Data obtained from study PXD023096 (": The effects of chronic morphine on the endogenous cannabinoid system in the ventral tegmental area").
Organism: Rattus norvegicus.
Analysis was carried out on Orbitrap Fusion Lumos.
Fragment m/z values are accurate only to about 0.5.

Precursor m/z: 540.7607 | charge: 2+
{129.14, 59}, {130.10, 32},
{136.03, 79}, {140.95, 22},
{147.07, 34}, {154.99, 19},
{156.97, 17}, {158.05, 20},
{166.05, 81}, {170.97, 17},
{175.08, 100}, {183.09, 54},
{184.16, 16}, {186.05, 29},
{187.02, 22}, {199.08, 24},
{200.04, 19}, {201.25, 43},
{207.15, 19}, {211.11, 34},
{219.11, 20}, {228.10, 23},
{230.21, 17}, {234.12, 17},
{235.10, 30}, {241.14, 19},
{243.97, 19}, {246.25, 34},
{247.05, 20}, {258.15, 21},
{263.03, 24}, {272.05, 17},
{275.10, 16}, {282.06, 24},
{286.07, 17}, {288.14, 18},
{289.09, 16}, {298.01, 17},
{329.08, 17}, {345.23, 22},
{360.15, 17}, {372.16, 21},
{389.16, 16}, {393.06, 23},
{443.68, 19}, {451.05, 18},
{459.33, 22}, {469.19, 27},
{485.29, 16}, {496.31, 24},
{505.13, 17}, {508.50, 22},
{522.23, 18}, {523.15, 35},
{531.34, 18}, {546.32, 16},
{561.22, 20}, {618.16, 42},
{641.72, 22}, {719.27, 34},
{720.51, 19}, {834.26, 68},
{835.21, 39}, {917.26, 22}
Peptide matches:
1) VM[Oxidation]DTSWVAR (confidence 99%)
PTMs: oxidation on M2
Elemental formula: C46H73N13O15S
Monoisotopic mass: 1079.5070 Da
Precursor mass error: -0.1 ppm
Explained intensity: 24%
Backbone bonds with an ion: 7 of 8
Order taken from the database: V1-M2
What each peak is:
175.08 y1+ +R
246.25 y2+ +A
345.23 y3+ +V
531.34 y4+ +W
618.16 y5+ +S
719.27 y6+ +T
360.15 y6++
834.26 y7+ +D
156.97 y1-H2O+
158.05 y1-NH3+
228.10 y2-H2O+
219.11 a2+